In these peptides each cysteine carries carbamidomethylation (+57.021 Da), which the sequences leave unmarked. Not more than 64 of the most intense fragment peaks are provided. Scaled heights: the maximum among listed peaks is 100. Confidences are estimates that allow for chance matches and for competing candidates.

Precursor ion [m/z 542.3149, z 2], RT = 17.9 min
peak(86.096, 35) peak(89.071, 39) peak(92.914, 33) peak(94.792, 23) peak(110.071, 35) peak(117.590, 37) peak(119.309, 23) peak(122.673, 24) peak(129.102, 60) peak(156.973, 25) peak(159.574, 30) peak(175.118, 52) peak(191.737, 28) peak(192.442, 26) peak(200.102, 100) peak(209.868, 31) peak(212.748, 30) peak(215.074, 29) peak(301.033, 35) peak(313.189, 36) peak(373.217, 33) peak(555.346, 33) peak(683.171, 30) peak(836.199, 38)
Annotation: y1+ +R = 175.12, y3+ +PT = 373.22, b2+ +AQ = 200.10, b3+ +L = 313.19, imm(L/I) = 86.10
Candidate: AQLIERPTR
Confidence: 0.99
Modifications: none
Chemical formula: C46H82N16O14
Monoisotopic mass: 1082.6196 Da
Share of listed intensity explained: 30%
Bond coverage: 4 of 8
Species: Nitrospira moscoviensis
Order not shown by the fragments: A1-Q2, I4-R6, P7-T8

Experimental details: The analysed material came from Nitrospira moscoviensis. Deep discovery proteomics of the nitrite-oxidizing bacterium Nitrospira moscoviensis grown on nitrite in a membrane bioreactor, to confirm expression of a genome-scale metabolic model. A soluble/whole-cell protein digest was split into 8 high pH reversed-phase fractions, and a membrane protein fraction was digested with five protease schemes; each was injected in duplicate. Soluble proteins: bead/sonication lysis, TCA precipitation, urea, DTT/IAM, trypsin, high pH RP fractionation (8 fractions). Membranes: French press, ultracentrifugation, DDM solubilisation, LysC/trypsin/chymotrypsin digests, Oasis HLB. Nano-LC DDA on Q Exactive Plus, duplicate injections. The sample: run type: fraction series; strain: M-1; genome: NZ_CP011801.1; material: cells; medium: NOB mineral salts medium with nitrite; setting: membrane bioreactor, steady state; extract: soluble protein fraction, high pH reversed-phase fractionated; fraction: high pH fraction 8. The proteins underwent trypsin digestion.